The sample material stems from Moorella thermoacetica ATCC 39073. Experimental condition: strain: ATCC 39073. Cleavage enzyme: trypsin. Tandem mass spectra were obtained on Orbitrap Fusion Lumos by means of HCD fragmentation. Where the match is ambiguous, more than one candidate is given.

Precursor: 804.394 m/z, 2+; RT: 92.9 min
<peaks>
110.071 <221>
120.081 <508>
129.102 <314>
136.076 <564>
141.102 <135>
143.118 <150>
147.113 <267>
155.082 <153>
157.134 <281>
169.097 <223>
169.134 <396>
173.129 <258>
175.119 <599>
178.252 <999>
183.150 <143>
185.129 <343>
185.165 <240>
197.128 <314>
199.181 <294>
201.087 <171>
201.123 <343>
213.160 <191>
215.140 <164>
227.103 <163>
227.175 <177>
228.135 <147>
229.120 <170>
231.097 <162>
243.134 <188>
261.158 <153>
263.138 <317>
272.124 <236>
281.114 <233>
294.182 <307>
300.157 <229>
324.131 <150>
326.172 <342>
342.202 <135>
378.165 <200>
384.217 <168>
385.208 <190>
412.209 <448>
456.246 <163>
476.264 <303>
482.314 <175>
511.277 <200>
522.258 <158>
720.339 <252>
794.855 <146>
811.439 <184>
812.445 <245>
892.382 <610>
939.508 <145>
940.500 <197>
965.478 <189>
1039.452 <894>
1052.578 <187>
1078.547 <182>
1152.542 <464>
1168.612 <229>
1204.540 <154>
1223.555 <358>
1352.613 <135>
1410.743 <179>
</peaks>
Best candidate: ALAEALFGDEDAMVR, probability 99%
Modified residues: none
Chemical formula: C69H110N18O24S
Explained intensity: 29%
Cleavages seen: 9 of 14
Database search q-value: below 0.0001
Precursor neutral mass: 1606.773 Da
Assigned peaks:
<peaks>
110.071 <221> (unassigned)
120.081 <508> (immonium F)
129.102 <314> (unassigned)
136.076 <564> (unassigned)
141.102 <135> (unassigned)
143.118 <150> (unassigned)
147.113 <267> (unassigned)
155.082 <153> (unassigned)
157.134 <281> (a2)
169.097 <223> (unassigned)
169.134 <396> (unassigned)
173.129 <258> (unassigned)
175.119 <599> (y1)
178.252 <999> (unassigned)
183.150 <143> (unassigned)
185.129 <343> (b2)
185.165 <240> (unassigned)
197.128 <314> (unassigned)
199.181 <294> (unassigned)
201.087 <171> (unassigned)
201.123 <343> (unassigned)
213.160 <191> (unassigned)
215.140 <164> (unassigned)
227.103 <163> (unassigned)
227.175 <177> (unassigned)
228.135 <147> (unassigned)
229.120 <170> (unassigned)
231.097 <162> (unassigned)
243.134 <188> (unassigned)
261.158 <153> (unassigned)
263.138 <317> (unassigned)
272.124 <236> (internal AEA)
281.114 <233> (unassigned)
294.182 <307> (unassigned)
300.157 <229> (unassigned)
324.131 <150> (unassigned)
326.172 <342> (unassigned)
342.202 <135> (unassigned)
378.165 <200> (unassigned)
384.217 <168> (unassigned)
385.208 <190> (b4)
412.209 <448> (unassigned)
456.246 <163> (b5)
476.264 <303> (y4)
482.314 <175> (unassigned)
511.277 <200> (unassigned)
522.258 <158> (unassigned)
720.339 <252> (y6)
794.855 <146> (unassigned)
811.439 <184> (unassigned)
812.445 <245> (unassigned)
892.382 <610> (y8)
939.508 <145> (unassigned)
940.500 <197> (unassigned)
965.478 <189> (unassigned)
1039.452 <894> (y9)
1052.578 <187> (unassigned)
1078.547 <182> (unassigned)
1152.542 <464> (y10)
1168.612 <229> (unassigned)
1204.540 <154> (unassigned)
1223.555 <358> (unassigned)
1352.613 <135> (y12)
1410.743 <179> (unassigned)
</peaks>